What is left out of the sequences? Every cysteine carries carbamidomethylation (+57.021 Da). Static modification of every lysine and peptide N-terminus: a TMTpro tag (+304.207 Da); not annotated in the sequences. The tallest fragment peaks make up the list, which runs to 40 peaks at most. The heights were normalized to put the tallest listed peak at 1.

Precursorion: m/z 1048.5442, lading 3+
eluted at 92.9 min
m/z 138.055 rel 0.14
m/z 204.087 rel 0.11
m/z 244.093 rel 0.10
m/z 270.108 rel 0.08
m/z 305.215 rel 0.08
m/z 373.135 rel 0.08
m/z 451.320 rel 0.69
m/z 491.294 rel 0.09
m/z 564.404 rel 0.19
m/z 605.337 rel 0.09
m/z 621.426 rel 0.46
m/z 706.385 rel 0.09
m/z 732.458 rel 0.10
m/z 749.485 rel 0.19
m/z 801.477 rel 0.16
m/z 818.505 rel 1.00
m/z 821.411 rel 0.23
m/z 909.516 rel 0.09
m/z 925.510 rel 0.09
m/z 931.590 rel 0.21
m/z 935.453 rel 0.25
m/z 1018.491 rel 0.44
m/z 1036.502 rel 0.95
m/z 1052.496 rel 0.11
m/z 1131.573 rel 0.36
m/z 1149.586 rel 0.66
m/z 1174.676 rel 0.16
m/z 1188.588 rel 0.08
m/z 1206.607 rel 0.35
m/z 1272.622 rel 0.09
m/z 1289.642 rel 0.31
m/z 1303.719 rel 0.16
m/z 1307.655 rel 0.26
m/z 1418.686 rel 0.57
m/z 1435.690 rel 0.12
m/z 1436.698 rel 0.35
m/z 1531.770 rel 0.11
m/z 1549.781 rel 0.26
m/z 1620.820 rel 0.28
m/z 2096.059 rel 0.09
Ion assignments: no ion series assigned
ID: no reliable match

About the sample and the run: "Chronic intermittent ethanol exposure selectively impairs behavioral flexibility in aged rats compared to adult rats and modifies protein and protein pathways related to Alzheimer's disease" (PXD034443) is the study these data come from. Species: Rattus norvegicus. The proteins had been digested by trypsin. Instrument of acquisition: Q Exactive HF.